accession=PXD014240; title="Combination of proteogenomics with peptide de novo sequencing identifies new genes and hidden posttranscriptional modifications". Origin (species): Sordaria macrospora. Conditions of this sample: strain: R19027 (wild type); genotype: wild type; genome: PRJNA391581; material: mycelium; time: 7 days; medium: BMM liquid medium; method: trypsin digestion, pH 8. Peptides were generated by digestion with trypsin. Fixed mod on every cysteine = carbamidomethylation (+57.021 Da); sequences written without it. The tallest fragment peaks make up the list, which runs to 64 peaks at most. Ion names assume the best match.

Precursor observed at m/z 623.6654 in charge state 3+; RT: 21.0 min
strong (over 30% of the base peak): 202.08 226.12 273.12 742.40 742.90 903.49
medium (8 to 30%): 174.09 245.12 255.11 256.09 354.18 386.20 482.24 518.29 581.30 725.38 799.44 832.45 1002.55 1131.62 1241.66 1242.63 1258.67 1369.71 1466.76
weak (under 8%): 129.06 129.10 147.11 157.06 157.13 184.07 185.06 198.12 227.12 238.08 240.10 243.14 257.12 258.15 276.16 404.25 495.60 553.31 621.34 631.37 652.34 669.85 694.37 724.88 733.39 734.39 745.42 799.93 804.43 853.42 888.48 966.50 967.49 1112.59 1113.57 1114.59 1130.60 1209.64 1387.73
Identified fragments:
147.11 y1 +K
276.16 y2 +E
404.25 y3 +K
518.29 y4 +N
631.37 y5 +I
745.42 y6 +N
832.45 y7 +S
903.49 y8 +A
1002.55 y9 +V
1130.60 y10 +Q
1258.67 y11 +Q
742.40 y13^2 +PQ
202.08 b2 +NS
273.12 b3 +A
386.20 b4 +I
966.50 b9
129.10 y1-H2O
258.15 y2-H2O
1112.59 y10-H2O
1113.57 y10-NH3
1241.66 y11-NH3
1369.71 y12-NH3
1466.76 y13-NH3
733.39 y13-H2O^2
184.07 b2-H2O
185.06 b2-NH3
255.11 b3-H2O
256.09 b3-NH3
853.42 b16-NH3^2
174.09 a2
245.12 a3
198.12 internal PQ-CO
226.12 internal PQ
243.14 internal NK
257.12 internal QQ
354.18 internal PQQ
482.24 internal PQQQ
581.30 internal PQQQV
652.34 internal PQQQVA
1131.62 y10+i
ID: NSAIPQQQVASNINKEK
Confidence in the match: confident, 99%
Close rivals: -
Calculated mass: 1867.9752 Da; Mass error: -0.4 ppm; Matched intensity: 74%; Cleavages seen: 14 of 16; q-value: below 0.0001; Protein match: Uncharacterized protein (SMACR_01567, A0A8S9A1I9); Protein positions: 334-350; Species: Sordaria macrospora; Observed mass: 1867.974 Da; Order not shown by the fragments: N1-S2, P5-Q6